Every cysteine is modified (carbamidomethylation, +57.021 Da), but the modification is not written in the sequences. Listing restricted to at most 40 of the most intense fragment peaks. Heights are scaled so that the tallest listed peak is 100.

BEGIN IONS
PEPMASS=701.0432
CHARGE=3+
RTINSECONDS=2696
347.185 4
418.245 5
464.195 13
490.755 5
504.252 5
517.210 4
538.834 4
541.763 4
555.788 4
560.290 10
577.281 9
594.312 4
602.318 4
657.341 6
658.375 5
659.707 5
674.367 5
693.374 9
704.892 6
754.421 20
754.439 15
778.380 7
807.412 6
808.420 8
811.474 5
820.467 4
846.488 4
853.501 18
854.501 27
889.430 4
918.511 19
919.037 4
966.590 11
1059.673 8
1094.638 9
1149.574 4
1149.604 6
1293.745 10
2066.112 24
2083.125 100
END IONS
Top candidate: QHSGALVDQAQLVSHELIR (confidence 90%)
Calculated mass: 2100.1076 Da; Cleavages seen: 9 of 18; Precursor neutral mass: 2100.108 Da; Order taken from the database: Q1-H2, S3-G4, A5-L6, Q9-A10, S14-R19
Annotated peaks: 754.421 -> y6 | 853.501 -> y7 | 966.590 -> y8 | 1094.638 -> y9 | 1293.745 -> y11 | 704.892 -> y12 2+ | 846.488 -> y15 2+ | 918.511 -> y17 2+ | 594.312 -> b6 | 693.374 -> b7 | 347.185 -> b7 2+ | 808.420 -> b8 | 504.252 -> b10 2+ | 674.367 -> b13 2+ | 418.245 -> y7-H2O 2+ | 464.195 -> b5-NH3 | 577.281 -> b6-NH3

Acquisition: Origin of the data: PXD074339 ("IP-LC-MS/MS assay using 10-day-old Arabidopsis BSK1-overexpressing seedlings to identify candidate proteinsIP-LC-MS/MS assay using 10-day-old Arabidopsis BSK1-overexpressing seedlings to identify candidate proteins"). Taxonomy: Arabidopsis thaliana. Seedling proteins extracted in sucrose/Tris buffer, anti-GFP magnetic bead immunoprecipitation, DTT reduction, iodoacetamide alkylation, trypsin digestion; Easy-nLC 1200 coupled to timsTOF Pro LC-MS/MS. Sample details: material: seedlings; time: 10 days; extract: anti-GFP immunoprecipitation. The peptides result from digestion with trypsin. Spectra from timsTOF Pro, fragmentation method CID.